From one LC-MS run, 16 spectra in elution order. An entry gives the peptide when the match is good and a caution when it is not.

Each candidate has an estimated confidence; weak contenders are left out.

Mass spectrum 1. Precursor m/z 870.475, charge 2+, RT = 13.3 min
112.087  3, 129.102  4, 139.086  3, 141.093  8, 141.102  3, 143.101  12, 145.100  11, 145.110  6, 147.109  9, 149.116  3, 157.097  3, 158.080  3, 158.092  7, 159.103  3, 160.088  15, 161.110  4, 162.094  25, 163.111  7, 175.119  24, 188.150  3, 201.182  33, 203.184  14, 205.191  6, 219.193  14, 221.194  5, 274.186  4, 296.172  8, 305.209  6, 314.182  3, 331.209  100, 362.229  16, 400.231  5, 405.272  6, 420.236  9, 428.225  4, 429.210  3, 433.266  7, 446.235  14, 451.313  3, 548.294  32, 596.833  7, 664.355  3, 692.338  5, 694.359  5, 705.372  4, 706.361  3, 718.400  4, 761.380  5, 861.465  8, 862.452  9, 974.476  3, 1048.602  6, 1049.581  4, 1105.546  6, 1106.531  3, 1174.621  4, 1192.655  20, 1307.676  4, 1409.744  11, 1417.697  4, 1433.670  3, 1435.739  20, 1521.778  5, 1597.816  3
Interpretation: (+304.21)-GADGSP(+15.99)GK(+304.21)DGVR (prob. 75%)
Peak identities:
  112.087 R-17 immonium
  129.102 int GV-28
  157.097 int GV
  158.092 y1-17
  175.119 y1
  274.186 y2
  314.182 y3-17
  331.209 y3
  362.229 b1
  405.272 a2
  428.225 y4-18
  429.210 y4-17
  433.266 b2
  446.235 y4
  548.294 b3
  596.833 y9^2
  664.355 a5
  692.338 b5
  705.372 b9^2
  718.400 int P(+15.99)GK(+304.21)D
  861.465 precursor-18^2
  1048.602 y7
  1192.655 y9
  1307.676 y10
  1409.744 b9

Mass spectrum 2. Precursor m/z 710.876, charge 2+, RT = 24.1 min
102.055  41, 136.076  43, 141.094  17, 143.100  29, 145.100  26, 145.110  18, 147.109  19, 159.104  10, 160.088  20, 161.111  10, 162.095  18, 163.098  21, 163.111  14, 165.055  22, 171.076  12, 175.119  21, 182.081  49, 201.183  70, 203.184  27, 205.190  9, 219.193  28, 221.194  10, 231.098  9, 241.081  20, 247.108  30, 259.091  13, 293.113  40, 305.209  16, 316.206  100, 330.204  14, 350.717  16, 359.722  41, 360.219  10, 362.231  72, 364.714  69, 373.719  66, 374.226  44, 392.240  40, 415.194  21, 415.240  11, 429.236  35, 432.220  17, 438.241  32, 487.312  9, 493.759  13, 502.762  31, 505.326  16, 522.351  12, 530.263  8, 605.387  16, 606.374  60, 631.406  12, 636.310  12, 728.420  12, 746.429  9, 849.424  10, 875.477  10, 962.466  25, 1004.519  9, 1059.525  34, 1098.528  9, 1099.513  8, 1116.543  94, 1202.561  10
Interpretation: (+304.21)-GPP(+15.99)GGVGFP(+15.99)GSR (prob. 40%)
Peak identities:
  175.119 y1
  362.231 b1
  415.194 y4-17
  432.220 y4
  530.263 y11^2
  636.310 y6
  849.424 y9
  962.466 y10
  1059.525 y11

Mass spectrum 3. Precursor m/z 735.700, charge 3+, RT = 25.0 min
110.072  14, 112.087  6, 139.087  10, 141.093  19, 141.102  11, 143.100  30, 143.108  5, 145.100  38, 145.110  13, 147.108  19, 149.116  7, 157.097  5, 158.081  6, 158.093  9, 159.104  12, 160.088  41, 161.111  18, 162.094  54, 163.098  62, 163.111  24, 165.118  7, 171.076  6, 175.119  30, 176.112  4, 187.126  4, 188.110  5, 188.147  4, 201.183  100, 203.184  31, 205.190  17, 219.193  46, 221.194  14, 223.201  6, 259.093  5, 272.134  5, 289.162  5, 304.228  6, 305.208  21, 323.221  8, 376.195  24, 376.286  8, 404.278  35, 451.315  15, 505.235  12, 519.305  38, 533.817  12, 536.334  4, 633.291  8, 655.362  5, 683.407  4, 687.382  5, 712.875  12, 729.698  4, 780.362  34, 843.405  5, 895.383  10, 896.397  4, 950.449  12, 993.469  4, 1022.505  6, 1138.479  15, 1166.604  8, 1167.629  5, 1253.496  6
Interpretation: (+304.21)-VDK(+304.21)DNEDFQESNR selected as M+1 (prob. 99%)
Formula: C78[13C]14H146N26[15N]2O34 | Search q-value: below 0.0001
Peak identities:
  112.087 R-17 immonium
  158.093 y1-17
  175.119 y1
  272.134 y2-17
  289.162 y2
  376.195 y3
  376.286 a1
  404.278 b1
  505.235 y4
  519.305 b2
  533.817 b4^2
  633.291 y5
  655.362 b6^2
  712.875 b7^2
  729.698 precursor-17^3
  780.362 y6
  843.405 y11^2
  895.383 y7
  1138.479 y9
  1253.496 y10

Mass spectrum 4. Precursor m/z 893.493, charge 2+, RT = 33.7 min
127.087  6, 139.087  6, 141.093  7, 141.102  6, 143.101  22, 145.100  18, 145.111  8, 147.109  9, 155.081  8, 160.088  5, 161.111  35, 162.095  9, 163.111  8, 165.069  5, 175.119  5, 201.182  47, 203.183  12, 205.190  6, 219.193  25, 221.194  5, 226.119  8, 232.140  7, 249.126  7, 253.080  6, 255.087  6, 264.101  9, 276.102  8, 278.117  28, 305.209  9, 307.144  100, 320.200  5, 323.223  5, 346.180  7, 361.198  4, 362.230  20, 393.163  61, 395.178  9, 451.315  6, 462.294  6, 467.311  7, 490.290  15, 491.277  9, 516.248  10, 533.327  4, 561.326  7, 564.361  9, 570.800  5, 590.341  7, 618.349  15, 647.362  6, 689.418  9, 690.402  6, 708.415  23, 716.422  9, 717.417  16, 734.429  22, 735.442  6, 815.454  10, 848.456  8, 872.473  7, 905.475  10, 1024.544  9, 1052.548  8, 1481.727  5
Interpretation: (+304.21)-GQAGVMGFP(+15.99)GP(+15.99)K(+304.21) (prob. 75%)
Peak identities:
  305.209 cleaved tag
  362.230 b1
  451.315 y1
  462.294 a2
  490.290 b2
  533.327 a3
  561.326 b3
  564.361 y2
  618.349 b4
  689.418 a5
  716.422 y4-18
  717.417 b5
  734.429 y4
  848.456 b6
  905.475 b7
  1024.544 a8
  1052.548 b8

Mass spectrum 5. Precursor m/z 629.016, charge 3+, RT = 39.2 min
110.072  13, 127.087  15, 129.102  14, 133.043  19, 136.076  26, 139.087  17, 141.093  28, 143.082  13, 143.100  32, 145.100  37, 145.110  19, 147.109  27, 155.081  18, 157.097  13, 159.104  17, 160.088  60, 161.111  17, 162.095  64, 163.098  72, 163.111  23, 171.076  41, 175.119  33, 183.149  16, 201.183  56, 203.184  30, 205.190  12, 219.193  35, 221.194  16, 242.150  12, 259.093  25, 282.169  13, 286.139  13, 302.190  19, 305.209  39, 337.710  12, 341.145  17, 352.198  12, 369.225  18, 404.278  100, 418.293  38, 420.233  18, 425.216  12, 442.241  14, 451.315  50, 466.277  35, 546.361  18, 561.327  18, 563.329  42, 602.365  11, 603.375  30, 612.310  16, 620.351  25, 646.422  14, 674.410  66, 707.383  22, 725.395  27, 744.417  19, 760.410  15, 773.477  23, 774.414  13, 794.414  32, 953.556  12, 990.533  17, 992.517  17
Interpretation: (+304.21)-LQGAVC(+57.02)GVSSGPPPPR selected as M+2 (prob. 90%)
Formula: C74[13C]7H135N24[15N]O24S | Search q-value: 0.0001
Peak identities:
  133.043 C(cam) immonium
  175.119 y1
  282.169 y5^2
  352.198 y3-17
  369.225 y3
  418.293 b1
  466.277 y4
  546.361 b2
  563.329 y5
  603.375 b3
  620.351 y6
  646.422 a4
  674.410 b4
  707.383 y7
  773.477 b5
  794.414 y8
  990.533 b7

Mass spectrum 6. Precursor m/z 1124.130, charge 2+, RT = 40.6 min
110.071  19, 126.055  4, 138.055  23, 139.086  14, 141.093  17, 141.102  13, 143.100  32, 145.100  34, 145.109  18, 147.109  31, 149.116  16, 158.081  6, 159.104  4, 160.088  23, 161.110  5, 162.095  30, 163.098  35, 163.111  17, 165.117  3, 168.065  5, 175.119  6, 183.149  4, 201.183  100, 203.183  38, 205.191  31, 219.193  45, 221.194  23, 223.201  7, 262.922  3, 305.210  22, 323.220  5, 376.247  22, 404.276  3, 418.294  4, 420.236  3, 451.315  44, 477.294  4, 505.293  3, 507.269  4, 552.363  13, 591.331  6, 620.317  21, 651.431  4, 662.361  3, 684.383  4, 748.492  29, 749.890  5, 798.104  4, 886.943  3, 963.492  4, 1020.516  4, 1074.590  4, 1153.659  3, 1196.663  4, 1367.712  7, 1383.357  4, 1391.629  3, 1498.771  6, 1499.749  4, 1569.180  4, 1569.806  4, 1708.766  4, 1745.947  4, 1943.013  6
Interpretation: (+304.21)-AEDK(+304.21)EWMPVTK(+304.21) selected as M+1 (prob. 99%)
Formula: C80[13C]21H164N23[15N]3O28S | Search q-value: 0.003
Peak identities:
  305.210 cleaved tag
  376.247 b1
  451.315 y1
  477.294 a2
  505.293 b2
  552.363 y2
  591.331 b5^2
  620.317 b3
  651.431 y3
  748.492 y4
  749.890 b7^2
  1498.771 b7

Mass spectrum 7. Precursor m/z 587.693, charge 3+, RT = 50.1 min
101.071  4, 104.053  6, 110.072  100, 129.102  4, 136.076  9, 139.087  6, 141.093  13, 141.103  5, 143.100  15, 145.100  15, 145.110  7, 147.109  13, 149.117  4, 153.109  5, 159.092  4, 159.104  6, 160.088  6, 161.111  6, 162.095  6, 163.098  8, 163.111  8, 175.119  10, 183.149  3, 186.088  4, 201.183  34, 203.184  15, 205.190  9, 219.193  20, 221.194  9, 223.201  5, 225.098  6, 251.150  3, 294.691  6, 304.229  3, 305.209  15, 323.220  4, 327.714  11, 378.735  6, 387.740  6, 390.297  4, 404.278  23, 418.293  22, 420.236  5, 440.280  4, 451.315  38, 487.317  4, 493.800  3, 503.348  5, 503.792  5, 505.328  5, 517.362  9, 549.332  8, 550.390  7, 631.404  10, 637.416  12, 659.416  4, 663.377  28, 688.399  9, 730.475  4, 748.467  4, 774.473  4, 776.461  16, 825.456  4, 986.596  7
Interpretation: (+304.21)-LMNLPLHSVK(+304.21) selected as M+1 (prob. 99%)
Formula: C66[13C]14H138N20[15N]2O19S | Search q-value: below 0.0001
Peak identities:
  104.053 M immonium
  110.072 H immonium
  225.098 int HS
  251.150 int LH
  305.209 cleaved tag
  378.735 y4-18^2
  387.740 y4^2
  390.297 a1
  418.293 b1
  451.315 y1
  549.332 b2
  550.390 y2
  637.416 y3
  663.377 b3
  748.467 a4
  774.473 y4
  776.461 b4
  986.596 b6

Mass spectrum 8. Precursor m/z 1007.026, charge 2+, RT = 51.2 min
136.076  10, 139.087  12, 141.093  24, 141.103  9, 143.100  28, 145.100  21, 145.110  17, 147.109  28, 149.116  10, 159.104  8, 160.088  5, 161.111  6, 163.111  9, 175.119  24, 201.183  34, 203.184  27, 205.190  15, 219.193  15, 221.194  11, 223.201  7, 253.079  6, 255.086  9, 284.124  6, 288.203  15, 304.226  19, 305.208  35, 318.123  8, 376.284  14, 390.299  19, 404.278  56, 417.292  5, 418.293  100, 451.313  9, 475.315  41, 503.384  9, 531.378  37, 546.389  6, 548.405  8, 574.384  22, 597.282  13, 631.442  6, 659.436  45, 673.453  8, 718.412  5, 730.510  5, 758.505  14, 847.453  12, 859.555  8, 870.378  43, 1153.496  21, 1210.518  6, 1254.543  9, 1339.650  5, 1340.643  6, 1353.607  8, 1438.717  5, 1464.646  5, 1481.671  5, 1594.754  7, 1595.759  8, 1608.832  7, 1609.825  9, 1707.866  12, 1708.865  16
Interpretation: (+304.21)-LLQVTPADSGEYVC(+57.02)R selected as M+1 (prob. 99%)
Formula: C80[13C]7H142N23[15N]O28S | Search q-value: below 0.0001
Peak identities:
  136.076 Y immonium
  175.119 y1
  284.124 int PAD
  318.123 y2-17
  390.299 a1
  418.293 b1
  503.384 a2
  531.378 b2
  597.282 y4
  631.442 a3
  659.436 b3
  730.510 a4
  758.505 b4
  859.555 b5
  870.378 y7
  1153.496 y10
  1254.543 y11
  1353.607 y12
  1464.646 y13-17
  1481.671 y13
  1594.754 y14
  1595.759 y14+i

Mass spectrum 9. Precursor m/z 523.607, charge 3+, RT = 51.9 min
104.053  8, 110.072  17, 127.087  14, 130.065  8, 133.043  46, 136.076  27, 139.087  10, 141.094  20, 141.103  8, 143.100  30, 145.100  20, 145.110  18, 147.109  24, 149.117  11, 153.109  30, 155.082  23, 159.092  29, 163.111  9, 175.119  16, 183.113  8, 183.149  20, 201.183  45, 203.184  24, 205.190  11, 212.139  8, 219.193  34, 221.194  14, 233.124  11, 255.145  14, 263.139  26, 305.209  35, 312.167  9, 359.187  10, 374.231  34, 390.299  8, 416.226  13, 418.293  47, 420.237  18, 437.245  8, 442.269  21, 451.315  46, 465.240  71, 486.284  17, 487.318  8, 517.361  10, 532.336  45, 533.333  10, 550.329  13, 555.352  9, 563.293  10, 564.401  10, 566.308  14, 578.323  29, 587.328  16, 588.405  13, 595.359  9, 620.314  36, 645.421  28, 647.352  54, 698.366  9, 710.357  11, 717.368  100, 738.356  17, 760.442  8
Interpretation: (+304.21)-C(+57.02)LC(+57.02)LPGFSGPR selected as M+1 (prob. 99%)
Formula: C61[13C]7H110N19[15N]O18S2 | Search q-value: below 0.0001
Peak identities:
  133.043 C(cam) immonium
  175.119 y1
  255.145 y2-17
  312.167 y3-17
  359.187 y7^2
  416.226 y4
  437.245 a1
  465.240 b1
  550.329 a2
  563.293 y5
  578.323 b2
  620.314 y6
  710.357 a3
  717.368 y7
  738.356 b3

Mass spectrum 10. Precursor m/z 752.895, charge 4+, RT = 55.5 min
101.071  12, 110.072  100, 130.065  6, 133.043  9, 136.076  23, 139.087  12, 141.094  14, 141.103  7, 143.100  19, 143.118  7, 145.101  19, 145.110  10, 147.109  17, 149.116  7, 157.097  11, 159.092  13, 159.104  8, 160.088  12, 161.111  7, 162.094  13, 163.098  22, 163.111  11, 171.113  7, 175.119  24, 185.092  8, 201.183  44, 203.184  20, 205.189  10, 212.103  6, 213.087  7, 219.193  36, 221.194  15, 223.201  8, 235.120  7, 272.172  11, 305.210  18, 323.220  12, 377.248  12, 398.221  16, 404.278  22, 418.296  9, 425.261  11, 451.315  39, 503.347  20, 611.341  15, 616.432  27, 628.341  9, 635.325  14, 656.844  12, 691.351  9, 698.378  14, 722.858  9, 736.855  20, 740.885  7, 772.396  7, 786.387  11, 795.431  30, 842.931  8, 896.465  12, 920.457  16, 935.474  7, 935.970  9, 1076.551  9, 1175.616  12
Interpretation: (+304.21)-SNELGDVGVHC(+57.02)VLQGLQTPSC(+57.02)K(+304.21) selected as M+2 (prob. 98%)
Formula: C113[13C]14H212N36[15N]2O41S2 | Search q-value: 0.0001
Peak identities:
  101.071 Q immonium
  110.072 H immonium
  133.043 C(cam) immonium
  305.210 cleaved tag
  398.221 y4^2
  451.315 y1
  611.341 y2
  635.325 b3
  656.844 b10^2
  698.378 y3
  736.855 b11^2
  786.387 b12^2
  795.431 y4
  842.931 b13^2
  896.465 y5
  920.457 b6
  935.474 b15^2
  935.970 b15^2+i
  1076.551 b8
  1175.616 b9

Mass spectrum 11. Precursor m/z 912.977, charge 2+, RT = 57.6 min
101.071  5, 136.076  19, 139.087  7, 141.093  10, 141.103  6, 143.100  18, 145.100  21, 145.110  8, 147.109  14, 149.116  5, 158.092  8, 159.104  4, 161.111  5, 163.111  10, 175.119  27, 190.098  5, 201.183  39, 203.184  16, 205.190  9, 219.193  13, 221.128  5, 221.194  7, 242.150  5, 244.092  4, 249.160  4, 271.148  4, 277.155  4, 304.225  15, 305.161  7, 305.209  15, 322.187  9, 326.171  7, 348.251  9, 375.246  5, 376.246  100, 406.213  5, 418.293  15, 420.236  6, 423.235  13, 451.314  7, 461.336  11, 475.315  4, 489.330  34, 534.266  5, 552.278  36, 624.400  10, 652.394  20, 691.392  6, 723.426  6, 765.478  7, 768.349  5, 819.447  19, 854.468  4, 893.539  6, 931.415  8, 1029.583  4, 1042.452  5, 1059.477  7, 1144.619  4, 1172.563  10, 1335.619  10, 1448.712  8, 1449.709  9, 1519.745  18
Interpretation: (+304.21)-ALYLQYTDETFR selected as M+1 (prob. 99%)
Formula: C77[13C]7H126N19[15N]O25 | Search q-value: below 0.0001
Peak identities:
  101.071 Q immonium
  136.076 Y immonium
  158.092 y1-17
  175.119 y1
  242.150 int LQ
  249.160 int LY-28
  277.155 int LY
  305.161 y2-17
  322.187 y2
  348.251 a1
  376.246 b1
  406.213 y3-17
  423.235 y3
  461.336 a2
  489.330 b2
  534.266 y4-18
  552.278 y4
  624.400 a3
  652.394 b3
  765.478 b4
  768.349 y6
  893.539 b5
  931.415 y7
  1042.452 y8-17
  1059.477 y8
  1172.563 y9
  1335.619 y10
  1448.712 y11
  1449.709 y11+i

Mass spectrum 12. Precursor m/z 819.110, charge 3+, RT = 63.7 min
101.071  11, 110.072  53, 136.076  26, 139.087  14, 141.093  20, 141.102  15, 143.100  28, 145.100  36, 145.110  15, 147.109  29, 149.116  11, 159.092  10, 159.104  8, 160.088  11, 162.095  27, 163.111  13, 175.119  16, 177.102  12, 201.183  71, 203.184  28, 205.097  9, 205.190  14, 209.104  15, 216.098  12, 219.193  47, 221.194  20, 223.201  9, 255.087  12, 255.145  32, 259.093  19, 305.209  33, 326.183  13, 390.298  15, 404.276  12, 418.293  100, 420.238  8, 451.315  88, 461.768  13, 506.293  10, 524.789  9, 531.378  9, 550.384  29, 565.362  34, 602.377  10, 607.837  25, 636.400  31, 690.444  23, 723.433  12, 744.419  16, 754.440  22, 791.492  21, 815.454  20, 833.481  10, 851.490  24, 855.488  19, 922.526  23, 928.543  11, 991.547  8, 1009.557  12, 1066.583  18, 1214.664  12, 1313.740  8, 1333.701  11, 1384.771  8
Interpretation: (+304.21)-IFASQASGFSDALTGM(+15.99)VK(+304.21) selected as M+1 (prob. 99%)
Formula: C95[13C]14H176N26[15N]2O33S | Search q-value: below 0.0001
Peak identities:
  101.071 Q immonium
  216.098 int ASG
  305.209 cleaved tag
  390.298 a1
  418.293 b1
  451.315 y1
  550.384 y2
  565.362 b2
  636.400 b3
  690.444 y4-64
  723.433 b4
  754.440 y4
  791.492 y5-64
  833.481 b5-18
  851.490 b5
  855.488 y5
  922.526 b6
  991.547 b7-18
  1009.557 b7
  1066.583 b8

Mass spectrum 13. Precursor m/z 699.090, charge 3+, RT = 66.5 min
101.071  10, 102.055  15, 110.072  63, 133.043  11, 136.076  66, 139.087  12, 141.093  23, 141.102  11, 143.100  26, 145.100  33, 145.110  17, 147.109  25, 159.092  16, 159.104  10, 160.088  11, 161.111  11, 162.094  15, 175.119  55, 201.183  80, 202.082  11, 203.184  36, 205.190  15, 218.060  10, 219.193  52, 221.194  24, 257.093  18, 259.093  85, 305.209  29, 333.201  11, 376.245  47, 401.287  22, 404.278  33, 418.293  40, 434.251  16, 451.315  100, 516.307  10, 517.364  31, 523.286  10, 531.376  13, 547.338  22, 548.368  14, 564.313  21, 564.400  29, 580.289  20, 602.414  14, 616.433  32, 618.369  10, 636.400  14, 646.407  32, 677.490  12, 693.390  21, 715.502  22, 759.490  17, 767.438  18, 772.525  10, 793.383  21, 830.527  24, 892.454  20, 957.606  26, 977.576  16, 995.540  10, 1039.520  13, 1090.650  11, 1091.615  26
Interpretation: (+304.21)-LIAIDSQVLC(+57.02)GAVK(+304.21) (prob. 40%); alternatively (+304.21)-LVEIPTK(+304.21)M(+15.99)RVER (prob. 25%)
Peak identities, assuming the first:
  101.071 Q immonium
  133.043 C(cam) immonium
  305.209 cleaved tag
  418.293 b1
  451.315 y1
  531.376 b2
  602.414 b3
  715.502 b4
  830.527 b5

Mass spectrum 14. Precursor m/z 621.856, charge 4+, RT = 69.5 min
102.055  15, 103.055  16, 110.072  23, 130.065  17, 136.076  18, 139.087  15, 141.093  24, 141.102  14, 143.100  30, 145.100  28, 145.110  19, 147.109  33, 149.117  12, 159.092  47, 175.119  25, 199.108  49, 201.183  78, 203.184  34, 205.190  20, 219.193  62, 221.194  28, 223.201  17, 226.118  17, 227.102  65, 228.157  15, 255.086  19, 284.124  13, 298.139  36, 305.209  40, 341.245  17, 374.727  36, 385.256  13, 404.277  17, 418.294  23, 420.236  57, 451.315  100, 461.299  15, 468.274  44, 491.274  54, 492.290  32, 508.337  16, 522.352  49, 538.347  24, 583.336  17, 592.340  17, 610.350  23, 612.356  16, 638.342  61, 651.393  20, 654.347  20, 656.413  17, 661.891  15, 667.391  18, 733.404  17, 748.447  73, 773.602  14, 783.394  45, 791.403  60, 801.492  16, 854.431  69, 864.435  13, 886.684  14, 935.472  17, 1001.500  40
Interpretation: (+304.21)-DAFPEAIIVK(+304.21)PSDIFGR selected as M+1 (prob. 99%)
Formula: C101[13C]14H183N27[15N]2O31 | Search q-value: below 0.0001
Peak identities:
  102.055 E immonium
  175.119 y1
  298.139 int PEA
  305.209 cleaved tag
  420.236 b1
  491.274 b2
  492.290 y4
  610.350 a3
  612.356 y8^2
  638.342 b3
  661.891 y9^2
  791.403 y7
  801.492 y12-18^2
  864.435 b5
  935.472 b6

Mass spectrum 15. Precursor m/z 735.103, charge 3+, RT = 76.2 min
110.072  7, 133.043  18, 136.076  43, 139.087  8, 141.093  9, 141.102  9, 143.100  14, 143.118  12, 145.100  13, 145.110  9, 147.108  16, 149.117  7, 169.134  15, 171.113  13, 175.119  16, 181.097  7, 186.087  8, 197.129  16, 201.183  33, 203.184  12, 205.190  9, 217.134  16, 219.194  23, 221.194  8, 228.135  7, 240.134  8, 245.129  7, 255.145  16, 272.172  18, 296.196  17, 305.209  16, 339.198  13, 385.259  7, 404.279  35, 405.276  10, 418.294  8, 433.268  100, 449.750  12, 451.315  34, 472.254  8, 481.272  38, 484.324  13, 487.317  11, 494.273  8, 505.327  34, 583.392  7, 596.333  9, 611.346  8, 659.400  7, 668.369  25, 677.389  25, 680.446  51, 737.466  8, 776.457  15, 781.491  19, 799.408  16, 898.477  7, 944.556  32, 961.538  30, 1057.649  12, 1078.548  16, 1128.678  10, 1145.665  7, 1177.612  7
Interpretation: (+304.21)-QPFVQGLALYTPVVLPR selected as M+1 (prob. 99%)
Formula: C98[13C]7H168N25[15N]O25 | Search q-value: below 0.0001
Peak identities:
  136.076 Y immonium
  143.118 int GL-28
  169.134 int PV-28
  171.113 int GL
  175.119 y1
  186.087 int QG
  197.129 int PV
  217.134 int PF-28
  228.135 int VQ
  245.129 int PF
  255.145 y2-17
  272.172 y2
  296.196 int PVV
  385.259 y3
  405.276 a1
  433.268 b1
  472.254 int PFVQ
  484.324 y4
  583.392 y5
  677.389 b3
  680.446 y6
  776.457 b4
  781.491 y7
  944.556 y8
  961.538 b6
  1057.649 y9
  1128.678 y10
  1145.665 b8

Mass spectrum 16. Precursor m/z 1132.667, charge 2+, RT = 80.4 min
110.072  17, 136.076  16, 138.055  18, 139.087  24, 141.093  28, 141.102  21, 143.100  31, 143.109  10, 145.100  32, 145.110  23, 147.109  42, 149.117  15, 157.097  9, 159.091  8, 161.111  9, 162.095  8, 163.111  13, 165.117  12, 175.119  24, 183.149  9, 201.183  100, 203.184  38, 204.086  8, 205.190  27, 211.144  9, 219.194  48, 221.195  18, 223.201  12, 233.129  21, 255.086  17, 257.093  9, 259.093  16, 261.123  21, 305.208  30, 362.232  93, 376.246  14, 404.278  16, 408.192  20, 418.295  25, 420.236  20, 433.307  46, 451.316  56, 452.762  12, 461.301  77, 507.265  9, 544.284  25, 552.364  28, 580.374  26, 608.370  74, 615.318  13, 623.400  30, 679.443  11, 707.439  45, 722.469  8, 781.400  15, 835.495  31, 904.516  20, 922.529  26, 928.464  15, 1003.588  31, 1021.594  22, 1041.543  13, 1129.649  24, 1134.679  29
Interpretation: (+304.21)-GVFVQSVLPYFVATK(+304.21) selected as M+1 (prob. 99%)
Formula: C95[13C]14H171N23[15N]2O26 | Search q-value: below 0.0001
Peak identities:
  136.076 Y immonium
  183.149 int LP-28
  211.144 int LP
  233.129 int PY-28
  261.123 int PY
  362.232 b1
  408.192 int PYF
  433.307 a2
  451.316 y1
  461.301 b2
  552.364 y2
  580.374 a3
  608.370 b3
  623.400 y3
  679.443 a4
  707.439 b4
  722.469 y4
  835.495 b5
  904.516 b6-18
  922.529 b6
  1003.588 b7-18
  1021.594 b7
  1129.649 y7
  1134.679 b8

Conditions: Organism: Homo sapiens. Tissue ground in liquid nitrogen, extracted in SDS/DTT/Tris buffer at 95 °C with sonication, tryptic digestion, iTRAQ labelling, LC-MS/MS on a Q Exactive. Recorded for this sample: material: uterosacral ligament connective tissue. Enzyme: trypsin. The peptides were measured on Q Exactive.